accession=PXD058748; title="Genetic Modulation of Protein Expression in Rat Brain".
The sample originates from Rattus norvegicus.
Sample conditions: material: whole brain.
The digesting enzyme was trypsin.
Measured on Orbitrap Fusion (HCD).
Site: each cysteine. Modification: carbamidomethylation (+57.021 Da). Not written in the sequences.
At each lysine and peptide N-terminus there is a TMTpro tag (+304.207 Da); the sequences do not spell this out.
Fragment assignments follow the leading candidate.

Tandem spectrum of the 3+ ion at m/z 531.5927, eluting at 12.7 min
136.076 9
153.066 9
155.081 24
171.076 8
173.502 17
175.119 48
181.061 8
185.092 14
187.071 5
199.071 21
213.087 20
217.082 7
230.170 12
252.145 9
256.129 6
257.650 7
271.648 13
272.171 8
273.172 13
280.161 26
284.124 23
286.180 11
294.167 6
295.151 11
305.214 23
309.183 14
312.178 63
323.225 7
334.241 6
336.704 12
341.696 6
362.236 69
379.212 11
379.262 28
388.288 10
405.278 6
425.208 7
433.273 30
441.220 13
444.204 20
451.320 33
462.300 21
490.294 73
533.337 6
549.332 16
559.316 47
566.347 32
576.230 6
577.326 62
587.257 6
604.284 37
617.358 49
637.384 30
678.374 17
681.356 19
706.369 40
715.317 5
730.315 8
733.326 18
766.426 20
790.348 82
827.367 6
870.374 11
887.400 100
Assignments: 175.119 is y1+; 312.178 is y2+; 441.220 is y3+; 604.284 is y4+; 733.326 is y5+; 790.348 is y6+; 887.400 is y7+; 444.204 is y7++; 362.236 is b1+; 490.294 is b2+; 577.326 is b3+; 706.369 is b4+; 294.167 is y2-H2O+; 295.151 is y2-NH3+; 587.257 is y4-NH3+; 715.317 is y5-H2O+; 870.374 is y7-NH3+; 559.316 is b3-H2O+; 334.241 is a1+; 462.300 is a2+; 549.332 is a3+; 678.374 is a4+; 155.081 is int PG; 187.071 is int GE; 199.071 is int SE-H2O; 217.082 is int SE; 284.124 is int EPG; 576.230 is int PGEYE; 136.076 is immonium Y; 305.214 is tag ion
Sequence: GQSEPGEYEHR
How sure: 0.99
Runners-up: none found
Mods: only the fixed ones; Molecular formula: C61[13C]7H102N18[15N]2O24; Matched intensity: 63%; Protein: Cell surface glycoprotein MUC18 (Mcam, Q9EPF2); Protein's organism: Rattus norvegicus